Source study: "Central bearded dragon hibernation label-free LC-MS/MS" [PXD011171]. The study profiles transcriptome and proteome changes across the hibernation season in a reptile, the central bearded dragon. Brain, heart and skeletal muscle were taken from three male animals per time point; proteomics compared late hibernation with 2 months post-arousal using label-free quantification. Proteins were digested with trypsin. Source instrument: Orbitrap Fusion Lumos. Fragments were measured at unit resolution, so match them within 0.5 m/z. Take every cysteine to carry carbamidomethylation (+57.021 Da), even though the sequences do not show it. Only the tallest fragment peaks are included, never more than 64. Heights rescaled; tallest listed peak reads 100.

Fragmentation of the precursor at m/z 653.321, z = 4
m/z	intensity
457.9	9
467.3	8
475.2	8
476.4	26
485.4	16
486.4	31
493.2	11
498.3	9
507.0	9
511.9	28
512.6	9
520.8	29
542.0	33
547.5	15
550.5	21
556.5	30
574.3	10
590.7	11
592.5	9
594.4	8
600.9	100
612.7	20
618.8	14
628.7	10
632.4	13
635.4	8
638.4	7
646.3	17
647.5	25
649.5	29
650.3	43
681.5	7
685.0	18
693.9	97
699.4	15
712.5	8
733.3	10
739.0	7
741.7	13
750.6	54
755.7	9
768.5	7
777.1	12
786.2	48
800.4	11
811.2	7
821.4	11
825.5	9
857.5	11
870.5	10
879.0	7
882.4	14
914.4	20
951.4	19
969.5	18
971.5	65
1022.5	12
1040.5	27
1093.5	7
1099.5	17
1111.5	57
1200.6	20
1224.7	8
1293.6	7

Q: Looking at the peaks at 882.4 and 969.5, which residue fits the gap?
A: Between the peaks lies a gap of 87.1, matching serine (S), for which the residue mass is 87.0.

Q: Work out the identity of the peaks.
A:
475.2,y4
699.4,y6
857.5,y8
914.4,y9
457.9,y9^2
971.5,y10
486.4,y10^2
1099.5,y11
550.5,y11^2
1200.6,y12
600.9,y12^2
650.3,y13^2
693.9,y14^2
750.6,y15^2
821.4,y17^2
825.5,b10
882.4,b11
969.5,b12
485.4,b12^2
1040.5,b13
520.8,b13^2
1111.5,b14
556.5,b14^2
1224.7,b15
685.0,y14-H2O^2
777.1,y16-H2O^2
951.4,b12-H2O
1022.5,b13-H2O
1093.5,b14-H2O
547.5,b14-H2O^2
1293.6,b16-H2O
647.5,b16-H2O^2
786.2,y16^2 or y7

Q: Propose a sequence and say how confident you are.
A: ASGLGHASSGGSAALSVTQGGASSHQATR
Conf.: almost certain

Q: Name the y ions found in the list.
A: y4, y6, y8, y9, y10, y11, y12, y13, y14, y15 and y17.

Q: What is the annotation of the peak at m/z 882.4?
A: The signal at m/z 882.4 is annotated b11: the first 11 residues (ASGLGHASSGG), charge 1+.

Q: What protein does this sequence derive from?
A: TP53-binding protein 1 isoform X1 (TP53BP1, A0ABM5EWY4), residues 1169 to 1197.

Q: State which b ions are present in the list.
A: b10, b11, b12, b13, b14 and b15.